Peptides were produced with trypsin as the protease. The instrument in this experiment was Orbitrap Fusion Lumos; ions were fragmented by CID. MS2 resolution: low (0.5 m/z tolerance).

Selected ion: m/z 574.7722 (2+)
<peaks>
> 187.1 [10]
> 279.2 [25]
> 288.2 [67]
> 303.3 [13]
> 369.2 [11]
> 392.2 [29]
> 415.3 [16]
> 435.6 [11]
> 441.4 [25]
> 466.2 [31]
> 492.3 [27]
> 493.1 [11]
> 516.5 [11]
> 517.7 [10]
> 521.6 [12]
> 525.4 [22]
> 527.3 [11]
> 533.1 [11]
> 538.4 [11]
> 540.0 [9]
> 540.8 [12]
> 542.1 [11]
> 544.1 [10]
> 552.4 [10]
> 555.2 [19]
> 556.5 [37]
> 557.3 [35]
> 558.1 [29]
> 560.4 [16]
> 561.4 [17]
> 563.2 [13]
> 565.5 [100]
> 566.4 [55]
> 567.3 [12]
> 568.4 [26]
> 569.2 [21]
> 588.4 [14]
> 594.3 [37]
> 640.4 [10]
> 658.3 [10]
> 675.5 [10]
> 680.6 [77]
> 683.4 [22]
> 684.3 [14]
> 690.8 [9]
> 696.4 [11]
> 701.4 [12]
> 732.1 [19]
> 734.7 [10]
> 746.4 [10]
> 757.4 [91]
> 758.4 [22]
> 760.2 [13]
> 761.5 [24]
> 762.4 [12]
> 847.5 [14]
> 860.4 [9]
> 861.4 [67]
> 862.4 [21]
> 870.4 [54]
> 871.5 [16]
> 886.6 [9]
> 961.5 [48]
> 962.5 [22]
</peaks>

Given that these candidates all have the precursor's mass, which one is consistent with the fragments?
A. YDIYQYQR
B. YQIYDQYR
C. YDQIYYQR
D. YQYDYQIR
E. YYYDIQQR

Option A, YDIYQYQR. Matched b and y ions stand at 11 for A, 4 for B, 7 for C, 3 for D and 3 for E.

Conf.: confident
Peak assignments: b2 at 279.2; y2 at 303.3; b3 at 392.2; y3 at 466.2; b4 at 555.2; p-H2O²⁺ at 565.5; y4 at 594.3; b5 at 683.4; y5 at 757.4; y5+i at 758.4; y6 at 870.4; y6+i at 871.5